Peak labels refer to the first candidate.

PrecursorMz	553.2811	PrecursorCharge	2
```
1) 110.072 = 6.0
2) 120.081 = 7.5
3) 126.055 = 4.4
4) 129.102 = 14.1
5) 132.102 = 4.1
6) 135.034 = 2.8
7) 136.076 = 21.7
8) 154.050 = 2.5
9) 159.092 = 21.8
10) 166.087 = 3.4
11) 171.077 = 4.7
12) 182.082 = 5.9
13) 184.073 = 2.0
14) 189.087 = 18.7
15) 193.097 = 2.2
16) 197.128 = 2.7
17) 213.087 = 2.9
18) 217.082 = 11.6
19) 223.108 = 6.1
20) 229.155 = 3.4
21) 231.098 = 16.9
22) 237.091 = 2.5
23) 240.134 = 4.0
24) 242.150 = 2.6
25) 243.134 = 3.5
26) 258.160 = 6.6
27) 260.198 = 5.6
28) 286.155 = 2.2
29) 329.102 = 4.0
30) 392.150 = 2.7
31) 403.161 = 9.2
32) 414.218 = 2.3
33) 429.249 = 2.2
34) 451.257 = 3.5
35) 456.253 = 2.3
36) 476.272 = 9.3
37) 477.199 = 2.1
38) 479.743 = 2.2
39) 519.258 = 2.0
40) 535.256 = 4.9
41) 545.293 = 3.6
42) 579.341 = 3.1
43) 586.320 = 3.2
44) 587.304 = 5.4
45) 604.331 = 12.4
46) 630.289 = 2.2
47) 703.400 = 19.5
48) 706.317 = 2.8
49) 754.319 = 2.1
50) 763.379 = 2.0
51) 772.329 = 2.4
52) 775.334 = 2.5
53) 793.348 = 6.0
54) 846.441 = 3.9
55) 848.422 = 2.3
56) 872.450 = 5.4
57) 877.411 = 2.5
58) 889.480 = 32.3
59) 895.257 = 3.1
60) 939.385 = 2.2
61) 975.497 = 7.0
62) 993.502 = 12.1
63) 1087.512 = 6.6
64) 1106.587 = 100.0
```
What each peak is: y1 (132.102) | imm(W) (159.092) | a2 (189.087) | b2 (217.082) | y2 (260.198) | b3 (403.161) | internal-WVQ (414.218) | y4 (476.272) | y5-H2O (586.320) | y5-NH3 (587.304) | y5 (604.331) | b5 (630.289) | y6 (703.400) | y7-NH3 (872.450) | y7 (889.480)
Interpretation: SEWVQSEKL
Certainty: almost certain
Alternative assignments: n/a
Elemental formula: C49H76N12O17; Theoretical neutral mass: 1104.5451 Da; Error: +2.3 ppm; Source protein: Malonyl-CoA decarboxylase, mitochondrial (MLYCD, O95822); Residues: 382-390; Neutral mass: 1104.548 Da; Residues the ladder does not order: S1-E2, S6-E7

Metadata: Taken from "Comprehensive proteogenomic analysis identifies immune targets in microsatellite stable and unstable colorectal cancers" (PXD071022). Taxonomy: Homo sapiens. Experimental condition: material: primary tumor tissue (large intestine); clinical group: colorectal adenocarcinoma; extract: HLA class I peptides (W6/32 immunoprecipitation). The samples were not digested with a protease. Spectra from Orbitrap Ascend.